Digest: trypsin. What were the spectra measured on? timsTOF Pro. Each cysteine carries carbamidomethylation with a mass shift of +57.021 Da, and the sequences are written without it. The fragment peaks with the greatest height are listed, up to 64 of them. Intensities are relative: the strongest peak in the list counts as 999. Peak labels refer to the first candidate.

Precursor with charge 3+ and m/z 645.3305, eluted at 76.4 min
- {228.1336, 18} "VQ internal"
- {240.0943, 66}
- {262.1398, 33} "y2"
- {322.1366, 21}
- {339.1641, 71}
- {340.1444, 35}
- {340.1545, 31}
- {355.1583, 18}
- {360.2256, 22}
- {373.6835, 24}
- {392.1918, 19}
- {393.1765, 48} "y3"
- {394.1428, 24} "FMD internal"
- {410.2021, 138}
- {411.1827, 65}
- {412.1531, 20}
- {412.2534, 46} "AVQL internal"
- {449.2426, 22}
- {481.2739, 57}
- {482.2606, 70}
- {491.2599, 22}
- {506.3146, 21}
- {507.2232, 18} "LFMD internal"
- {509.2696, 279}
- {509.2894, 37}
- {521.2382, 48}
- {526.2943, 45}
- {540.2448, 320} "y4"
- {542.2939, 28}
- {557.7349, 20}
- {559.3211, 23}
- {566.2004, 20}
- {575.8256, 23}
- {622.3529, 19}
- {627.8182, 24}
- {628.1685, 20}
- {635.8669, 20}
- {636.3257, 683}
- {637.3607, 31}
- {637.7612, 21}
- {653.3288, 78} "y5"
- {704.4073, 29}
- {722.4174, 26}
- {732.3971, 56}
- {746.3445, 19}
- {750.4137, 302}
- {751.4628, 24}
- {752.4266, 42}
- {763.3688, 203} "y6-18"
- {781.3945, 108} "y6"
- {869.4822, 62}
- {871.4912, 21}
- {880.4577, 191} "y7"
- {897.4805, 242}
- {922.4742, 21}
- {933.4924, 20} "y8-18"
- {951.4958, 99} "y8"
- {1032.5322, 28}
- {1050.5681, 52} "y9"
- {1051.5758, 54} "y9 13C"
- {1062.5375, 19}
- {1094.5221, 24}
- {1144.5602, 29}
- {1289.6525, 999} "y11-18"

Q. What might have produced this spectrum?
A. EPRMIQEVAVQLFMDK - 0.99

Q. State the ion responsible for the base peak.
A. The ion at m/z 1289.6525 is y11-18, corresponding to the last 11 residues (QEVAVQLFMDK), charge 1+ after loss of water.

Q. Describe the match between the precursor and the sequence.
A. The calculated m/z comes out at 645.3340, for an error of -5.4 ppm.